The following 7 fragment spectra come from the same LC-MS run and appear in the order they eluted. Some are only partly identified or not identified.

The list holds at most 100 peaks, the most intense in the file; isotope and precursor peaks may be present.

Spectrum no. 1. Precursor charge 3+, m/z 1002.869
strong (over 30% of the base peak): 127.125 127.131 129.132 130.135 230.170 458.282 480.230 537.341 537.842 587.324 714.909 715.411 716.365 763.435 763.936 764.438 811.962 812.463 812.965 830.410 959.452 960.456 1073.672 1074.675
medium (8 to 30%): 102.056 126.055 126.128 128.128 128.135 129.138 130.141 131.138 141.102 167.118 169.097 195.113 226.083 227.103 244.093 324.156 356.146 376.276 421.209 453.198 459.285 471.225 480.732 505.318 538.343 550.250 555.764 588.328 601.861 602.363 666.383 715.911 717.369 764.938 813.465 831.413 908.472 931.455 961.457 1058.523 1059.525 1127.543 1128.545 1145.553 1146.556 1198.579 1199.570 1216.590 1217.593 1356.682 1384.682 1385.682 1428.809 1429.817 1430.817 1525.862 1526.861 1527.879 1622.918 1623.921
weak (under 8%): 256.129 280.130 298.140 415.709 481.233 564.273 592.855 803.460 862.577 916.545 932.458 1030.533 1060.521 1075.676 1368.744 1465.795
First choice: [TMT6plex]-K[Succinyl]EENEVSAPAPPPEEPNK[TMT6plex]EK[TMT6plex], good
Backbone bonds with an ion: 17 of 19
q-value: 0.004
Assignments:
- 102.056: imm E
- 126.128: reporter
- 127.125: reporter
- 127.131: reporter
- 128.128: reporter
- 128.135: reporter
- 129.132: reporter
- 129.138: reporter
- 130.135: reporter
- 130.141: reporter
- 131.138: reporter
- 141.102: int(AP-CO)
- 167.118: int(PP-CO)
- 169.097: int(AP)
- 195.113: int(PP)
- 226.083: int(EN-H2O)
- 227.103: int(PE)
- 230.170: tag ion
- 244.093: int(EN)
- 256.129: int(SAP)
- 324.156: int(PPE)
- 356.146: int(PEE)
- 376.276: y1
- 415.709: b4 2+
- 421.209: int(PPPE)
- 453.198: int(PPEE)
- 458.282: b1
- 459.285: b1 isotope
- 471.225: b5-H2O 2+
- 480.230: b5 2+
- 480.732: b5 2+ isotope
- 481.233: b5 2+ 2nd isotope
- 505.318: y2
- 537.341: y5 2+
- 537.842: y5 2+ isotope
- 538.343: y5 2+ 2nd isotope
- 550.250: int(PPPEE)
- 564.273: b7-H2O 2+
- 587.324: b2
- 588.328: b2 isotope
- 592.855: y6-H2O 2+
- 601.861: y6 2+
- 602.363: y6 2+ isotope
- 666.383: y7 2+
- 714.909: y8 2+
- 715.411: y8 2+ isotope
- 715.911: y8 2+ 2nd isotope
- 716.365: b3
- 717.369: b3 isotope
- 763.435: y9 2+
- 763.936: y9 2+ isotope
- 764.438: y9 2+ 2nd isotope
- 764.938: y9 2+ 3rd isotope
- 811.962: y10 2+
- 812.463: y10 2+ isotope
- 812.965: y10 2+ 2nd isotope
- 813.465: y10 2+ 3rd isotope
- 830.410: b4
- 831.413: b4 isotope
- 862.577: y3
- 931.455: a5
- 932.458: a5 isotope
- 959.452: b5
- 960.456: b5 isotope
- 961.457: b5 2nd isotope
- 1030.533: a6
- 1058.523: b6
- 1059.525: b6 isotope
- 1060.521: b6 2nd isotope
- 1073.672: y5
- 1074.675: y5 isotope
- 1075.676: y5 2nd isotope
- 1127.543: b7-H2O
- 1128.545: b7-H2O isotope
- 1145.553: b7
- 1146.556: b7 isotope
- 1198.579: b8-H2O
- 1216.590: b8
- 1217.593: b8 isotope
- 1356.682: a10
- 1384.682: b10
- 1385.682: b10 isotope
- 1428.809: y8
- 1429.817: y8 isotope
- 1430.817: y8 2nd isotope
- 1525.862: y9
- 1526.861: y9 isotope
- 1622.918: y10
- 1623.921: y10 isotope

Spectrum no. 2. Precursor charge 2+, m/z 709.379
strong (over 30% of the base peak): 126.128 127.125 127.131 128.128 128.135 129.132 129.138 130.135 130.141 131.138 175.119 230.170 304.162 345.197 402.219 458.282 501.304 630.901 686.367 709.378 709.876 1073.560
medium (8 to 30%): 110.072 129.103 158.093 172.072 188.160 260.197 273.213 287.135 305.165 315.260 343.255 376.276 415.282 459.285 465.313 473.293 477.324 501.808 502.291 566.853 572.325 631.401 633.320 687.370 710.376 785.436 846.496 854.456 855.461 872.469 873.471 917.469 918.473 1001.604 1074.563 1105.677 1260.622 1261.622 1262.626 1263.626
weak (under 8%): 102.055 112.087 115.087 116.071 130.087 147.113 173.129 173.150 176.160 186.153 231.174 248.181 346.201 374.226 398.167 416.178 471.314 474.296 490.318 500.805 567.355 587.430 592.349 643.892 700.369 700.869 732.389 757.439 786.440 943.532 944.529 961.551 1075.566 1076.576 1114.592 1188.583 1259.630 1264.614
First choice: no reliable match

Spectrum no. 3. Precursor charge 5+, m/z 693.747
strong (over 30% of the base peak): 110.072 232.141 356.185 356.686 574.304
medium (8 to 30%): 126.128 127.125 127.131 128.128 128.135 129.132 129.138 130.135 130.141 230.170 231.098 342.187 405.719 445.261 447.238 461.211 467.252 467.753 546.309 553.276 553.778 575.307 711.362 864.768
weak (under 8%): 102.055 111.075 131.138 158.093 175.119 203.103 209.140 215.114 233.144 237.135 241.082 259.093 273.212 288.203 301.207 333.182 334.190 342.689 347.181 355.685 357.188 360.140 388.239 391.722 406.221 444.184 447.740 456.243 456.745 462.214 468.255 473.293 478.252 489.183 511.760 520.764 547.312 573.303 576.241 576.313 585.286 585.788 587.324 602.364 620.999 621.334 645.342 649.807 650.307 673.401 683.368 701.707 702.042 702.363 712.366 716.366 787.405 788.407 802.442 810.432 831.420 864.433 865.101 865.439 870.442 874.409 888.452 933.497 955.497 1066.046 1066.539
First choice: [TMT6plex]-ASGEHVTEEEIESLM[Oxidation]K[TMT6plex]DGDK[TMT6plex]N[Deamidated]NDGR, firm
Backbone bonds with an ion: 16 of 24
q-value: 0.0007
Assignments:
- 102.055: imm E
- 110.072: imm H
- 111.075: imm H isotope
- 126.128: reporter
- 127.125: reporter
- 127.131: reporter
- 128.128: reporter
- 128.135: reporter
- 129.132: reporter
- 129.138: reporter
- 130.135: reporter
- 130.141: reporter
- 131.138: reporter
- 158.093: y1-NH3
- 175.119: y1
- 203.103: int(TE-CO)
- 209.140: int(HV-CO)
- 215.114: y2-NH3
- 230.170: tag ion
- 231.098: int(TE)
- 232.141: y2
- 233.144: y2 isotope
- 237.135: int(HV)
- 241.082: int(EE-H2O)
- 259.093: int(EE)
- 273.212: a1
- 301.207: b1
- 347.181: b5-H2O 2+
- 356.185: b5 2+
- 356.686: b5 2+ isotope
- 357.188: b5 2+ 2nd isotope
- 360.140: int(TEE)
- 388.239: b2
- 405.719: b6 2+
- 406.221: b6 2+ isotope
- 444.184: y4-NH3
- 445.261: b3
- 447.238: b7-H2O 2+
- 447.740: b7-H2O 2+ isotope
- 456.243: b7 2+
- 456.745: b7 2+ isotope
- 461.211: y4
- 462.214: y4 isotope
- 467.252: y6 2+
- 467.753: y6 2+ isotope
- 468.255: y6 2+ 2nd isotope
- 473.293: int(K[TMT6plex]D)
- 489.183: int(TEEE)
- 511.760: b8-H2O 2+
- 520.764: b8 2+
- 546.309: a4
- 547.312: a4 isotope
- 553.276: y8 2+
- 553.778: y8 2+ isotope
- 574.304: b4
- 575.307: b4 isotope
- 576.241: y5
- 576.313: b4 2nd isotope
- 585.286: b9 2+
- 585.788: b9 2+ isotope
- 645.342: int(K[TMT6plex]DGD)
- 649.807: b10 2+
- 650.307: b10 2+ isotope
- 683.368: a5
- 702.363: int(DK[TMT6plex]N[Deamidated]N)
- 711.362: b5
- 712.366: b5 isotope
- 810.432: b6
- 933.497: y6

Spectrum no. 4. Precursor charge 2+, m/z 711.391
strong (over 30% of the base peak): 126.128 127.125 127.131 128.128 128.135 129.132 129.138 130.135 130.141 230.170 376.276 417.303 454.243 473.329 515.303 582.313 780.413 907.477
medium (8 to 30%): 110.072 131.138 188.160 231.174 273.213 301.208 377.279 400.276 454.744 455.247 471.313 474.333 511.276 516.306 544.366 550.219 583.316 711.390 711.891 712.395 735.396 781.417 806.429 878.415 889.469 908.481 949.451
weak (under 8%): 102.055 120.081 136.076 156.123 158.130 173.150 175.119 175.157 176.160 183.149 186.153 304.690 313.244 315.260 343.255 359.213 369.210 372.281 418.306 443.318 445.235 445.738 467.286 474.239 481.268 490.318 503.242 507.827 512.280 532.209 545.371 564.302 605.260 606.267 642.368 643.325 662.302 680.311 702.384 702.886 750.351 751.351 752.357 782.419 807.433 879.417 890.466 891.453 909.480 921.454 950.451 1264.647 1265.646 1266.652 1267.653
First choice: [TMT6plex]-AVDPIDAPK[TMT6plex] plus a calcium ion in place of two protons (+37.947 Da), site not determined, good
Assignments:
- 126.128: reporter
- 127.125: reporter
- 127.131: reporter
- 128.128: reporter
- 128.135: reporter
- 129.132: reporter
- 129.138: reporter
- 130.135: reporter
- 130.141: reporter
- 131.138: reporter
- 230.170: tag ion
- 231.174: tag ion isotope
- 273.213: a1
- 301.208: b1
- 372.281: a2
- 376.276: y1
- 377.279: y1 isotope
- 400.276: b2
- 445.235: y6-H2O 2+
- 445.738: y6-H2O 2+ isotope
- 454.243: y6 2+
- 454.744: y6 2+ isotope
- 455.247: y6 2+ 2nd isotope
- 473.329: y2
- 474.333: y2 isotope
- 503.242: y7-NH3 2+
- 515.303: b3
- 516.306: b3 isotope
- 532.209: int(PID[Cation:Ca]AP)
- 544.366: y3
- 545.371: y3 isotope
- 680.311: y4-NH3
- 702.384: parent-H2O 2+
- 702.886: parent-H2O 2+ isotope
- 711.390: parent 2+
- 711.891: parent 2+ isotope
- 712.395: parent 2+ 2nd isotope
- 878.415: b6
- 879.417: b6 isotope
- 889.469: y6-H2O
- 890.466: y6-H2O isotope
- 907.477: y6
- 908.481: y6 isotope
- 909.480: y6 2nd isotope
- 921.454: a7
- 949.451: b7
- 950.451: b7 isotope

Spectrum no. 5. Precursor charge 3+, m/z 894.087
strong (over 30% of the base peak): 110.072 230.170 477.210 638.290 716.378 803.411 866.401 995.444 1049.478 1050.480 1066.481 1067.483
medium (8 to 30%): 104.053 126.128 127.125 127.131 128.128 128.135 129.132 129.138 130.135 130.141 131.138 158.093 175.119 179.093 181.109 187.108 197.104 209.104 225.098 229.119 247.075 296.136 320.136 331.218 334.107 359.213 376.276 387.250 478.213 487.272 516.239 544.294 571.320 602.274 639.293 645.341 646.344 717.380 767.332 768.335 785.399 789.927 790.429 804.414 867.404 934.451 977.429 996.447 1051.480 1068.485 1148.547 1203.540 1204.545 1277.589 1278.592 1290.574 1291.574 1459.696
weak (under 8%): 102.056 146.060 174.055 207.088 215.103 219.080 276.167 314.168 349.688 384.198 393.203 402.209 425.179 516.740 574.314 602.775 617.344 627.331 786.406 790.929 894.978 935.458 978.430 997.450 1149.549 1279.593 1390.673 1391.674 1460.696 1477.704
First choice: [TMT6plex]-EQGTASMDVELSHAEVEGSW[Dioxidation]TR, good
Backbone bonds with an ion: 19 of 21
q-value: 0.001
Assignments:
- 102.056: imm E
- 104.053: imm M
- 110.072: imm H
- 126.128: reporter
- 127.125: reporter
- 127.131: reporter
- 128.128: reporter
- 128.135: reporter
- 129.132: reporter
- 129.138: reporter
- 130.135: reporter
- 130.141: reporter
- 131.138: reporter
- 158.093: y1-NH3
- 175.119: y1
- 181.109: int(HA-CO)
- 187.108: int(DV-CO)
- 197.104: int(SH-CO)
- 207.088: int(SH-H2O)
- 209.104: int(HA)
- 215.103: int(DV)
- 219.080: int(SM)
- 225.098: int(SH)
- 229.119: int(VE)
- 230.170: tag ion
- 247.075: int(MD)
- 276.167: y2
- 296.136: int(SHA)
- 331.218: a1
- 334.107: int(SMD)
- 359.213: b1
- 425.179: int(SHAE)
- 477.210: y3-NH3
- 478.213: y3-NH3 isotope
- 487.272: b2
- 544.294: b3
- 602.274: y10 2+
- 602.775: y10 2+ isotope
- 617.344: a4
- 627.331: b4-H2O
- 638.290: y5
- 639.293: y5 isotope
- 645.341: b4
- 646.344: b4 isotope
- 716.378: b5
- 717.380: b5 isotope
- 767.332: y6
- 768.335: y6 isotope
- 785.399: b6-H2O
- 786.406: b6-H2O isotope
- 803.411: b6
- 804.414: b6 isotope
- 866.401: y7
- 867.404: y7 isotope
- 934.451: b7
- 935.458: b7 isotope
- 977.429: y8-H2O
- 978.430: y8-H2O isotope
- 995.444: y8
- 996.447: y8 isotope
- 997.450: y8 2nd isotope
- 1049.478: b8
- 1050.480: b8 isotope
- 1051.480: b8 2nd isotope
- 1066.481: y9
- 1067.483: y9 isotope
- 1068.485: y9 2nd isotope
- 1148.547: b9
- 1149.549: b9 isotope
- 1203.540: y10
- 1204.545: y10 isotope
- 1277.589: b10
- 1278.592: b10 isotope
- 1279.593: b10 2nd isotope
- 1290.574: y11
- 1291.574: y11 isotope
- 1390.673: b11
- 1391.674: b11 isotope
- 1459.696: b12-H2O
- 1460.696: b12-H2O isotope
- 1477.704: b12

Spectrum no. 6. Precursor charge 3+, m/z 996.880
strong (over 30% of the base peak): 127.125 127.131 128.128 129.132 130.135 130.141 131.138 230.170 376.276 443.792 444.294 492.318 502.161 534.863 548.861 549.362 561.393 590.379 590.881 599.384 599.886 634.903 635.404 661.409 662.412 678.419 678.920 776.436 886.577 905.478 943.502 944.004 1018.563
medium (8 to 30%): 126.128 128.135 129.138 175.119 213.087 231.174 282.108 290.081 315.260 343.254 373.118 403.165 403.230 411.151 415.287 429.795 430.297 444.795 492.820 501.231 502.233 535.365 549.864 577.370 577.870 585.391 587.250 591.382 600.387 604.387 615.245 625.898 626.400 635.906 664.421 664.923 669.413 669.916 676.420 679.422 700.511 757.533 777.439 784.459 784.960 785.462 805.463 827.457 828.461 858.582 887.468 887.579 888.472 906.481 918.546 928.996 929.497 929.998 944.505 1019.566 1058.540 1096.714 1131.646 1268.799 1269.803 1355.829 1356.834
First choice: [TMT6plex]-LK[TMT6plex]GEPLTASPDC[Carbamidomethyl]EIIEDGK[Succinyl]K[TMT6plex] picked at isotope +1, good
Backbone bonds with an ion: 17 of 19
Assignments:
- 126.128: reporter
- 127.125: reporter
- 127.131: reporter
- 128.128: reporter
- 128.135: reporter
- 129.132: reporter
- 129.138: reporter
- 130.135: reporter
- 130.141: reporter
- 131.138: reporter
- 213.087: int(PD)
- 230.170: tag ion
- 231.174: tag ion isotope
- 290.081: int(C[Carbamidomethyl]E)
- 315.260: a1
- 343.254: b1
- 373.118: int(PDC[Carbamidomethyl])
- 376.276: y1
- 403.165: int(C[Carbamidomethyl]EI)
- 415.287: int(K[TMT6plex]G)
- 443.792: b4 2+
- 444.294: b4 2+ isotope
- 444.795: b4 2+ 2nd isotope
- 492.318: b5 2+
- 492.820: b5 2+ isotope
- 502.161: int(PDC[Carbamidomethyl]E)
- 548.861: b6 2+
- 549.362: b6 2+ isotope
- 549.864: b6 2+ 2nd isotope
- 590.379: b7-H2O 2+
- 590.881: b7-H2O 2+ isotope
- 591.382: b7-H2O 2+ 2nd isotope
- 599.384: b7 2+
- 599.886: b7 2+ isotope
- 600.387: b7 2+ 2nd isotope
- 604.387: y2
- 615.245: int(PDC[Carbamidomethyl]EI)
- 625.898: b8-H2O 2+
- 626.400: b8-H2O 2+ isotope
- 634.903: b8 2+
- 635.404: b8 2+ isotope
- 635.906: b8 2+ 2nd isotope
- 661.409: y3
- 662.412: y3 isotope
- 669.413: b9-H2O 2+
- 669.916: b9-H2O 2+ isotope
- 678.419: b9 2+
- 678.920: b9 2+ isotope
- 679.422: b9 2+ 2nd isotope
- 700.511: b2
- 757.533: b3
- 776.436: y4
- 777.439: y4 isotope
- 784.459: b11 2+
- 784.960: b11 2+ isotope
- 785.462: b11 2+ 2nd isotope
- 858.582: a4
- 886.577: b4
- 887.468: y5-H2O
- 887.579: b4 isotope
- 888.472: y5-H2O isotope
- 905.478: y5
- 906.481: y5 isotope
- 928.996: b13 2+
- 929.497: b13 2+ isotope
- 929.998: b13 2+ 2nd isotope
- 1018.563: y6
- 1019.566: y6 isotope
- 1096.714: b6
- 1131.646: y7
- 1268.799: b8
- 1269.803: b8 isotope
- 1355.829: b9
- 1356.834: b9 isotope

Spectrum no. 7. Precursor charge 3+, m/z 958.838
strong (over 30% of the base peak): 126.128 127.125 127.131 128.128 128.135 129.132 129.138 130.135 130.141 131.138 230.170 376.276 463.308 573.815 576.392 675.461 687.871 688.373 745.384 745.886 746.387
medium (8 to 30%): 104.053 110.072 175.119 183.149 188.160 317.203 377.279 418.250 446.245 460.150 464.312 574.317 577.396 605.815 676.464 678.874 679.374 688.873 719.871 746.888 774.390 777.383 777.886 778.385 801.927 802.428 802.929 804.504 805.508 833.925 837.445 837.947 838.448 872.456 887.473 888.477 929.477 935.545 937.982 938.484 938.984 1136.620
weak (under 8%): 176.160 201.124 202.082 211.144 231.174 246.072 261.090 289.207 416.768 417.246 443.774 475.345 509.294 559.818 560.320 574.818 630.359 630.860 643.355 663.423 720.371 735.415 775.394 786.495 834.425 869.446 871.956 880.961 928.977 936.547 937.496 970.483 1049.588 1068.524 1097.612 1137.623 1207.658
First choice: [TMT6plex]-SEMK[TMT6plex]M[Oxidation]EIDDLASNMEVISK[TMT6plex] picked at isotope +1, tentative; alternatively [TMT6plex]-SEM[Oxidation]K[TMT6plex]MEIDDLASNMEVISK[TMT6plex] picked at isotope +1, tentative
Localization is not certain.
Assignments (best match):
- 104.053: imm M
- 126.128: reporter
- 127.125: reporter
- 127.131: reporter
- 128.128: reporter
- 128.135: reporter
- 129.132: reporter
- 129.138: reporter
- 130.135: reporter
- 130.141: reporter
- 131.138: reporter
- 230.170: tag ion
- 231.174: tag ion isotope
- 289.207: a1
- 317.203: b1
- 376.276: y1
- 377.279: y1 isotope
- 418.250: a2
- 446.245: b2
- 463.308: y2
- 464.312: y2 isotope
- 576.392: y3
- 577.396: y3 isotope
- 605.815: b6 2+
- 675.461: y4
- 676.464: y4 isotope
- 719.871: b8 2+
- 720.371: b8 2+ isotope
- 777.383: b9 2+
- 777.886: b9 2+ isotope
- 778.385: b9 2+ 2nd isotope
- 786.495: y5-H2O
- 804.504: y5
- 805.508: y5 isotope
- 833.925: b10 2+
- 834.425: b10 2+ isotope
- 869.446: b11 2+
- 935.545: y6
- 936.547: y6 isotope
- 1049.588: y7
- 1136.620: y8
- 1137.623: y8 isotope
- 1207.658: y9

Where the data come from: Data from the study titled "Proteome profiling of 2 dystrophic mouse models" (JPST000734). Source species: Mus musculus. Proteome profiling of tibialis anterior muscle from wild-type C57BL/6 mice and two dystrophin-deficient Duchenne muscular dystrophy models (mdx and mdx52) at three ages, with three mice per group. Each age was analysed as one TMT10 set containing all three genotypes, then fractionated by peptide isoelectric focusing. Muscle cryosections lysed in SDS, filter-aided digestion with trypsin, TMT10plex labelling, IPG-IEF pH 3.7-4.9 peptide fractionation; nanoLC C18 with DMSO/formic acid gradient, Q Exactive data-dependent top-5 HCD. Sample conditions: strain: C57BL/6 background; material: tibialis anterior muscle; health: mixed: healthy and Duchenne muscular dystrophy models; multiplexed genotypes: wild type, mdx, mdx52 (3 mice each); fraction: IEF fraction 28. The sample was digested using trypsin. For these measurements the instrument was Q Exactive and fragmentation was done by HCD.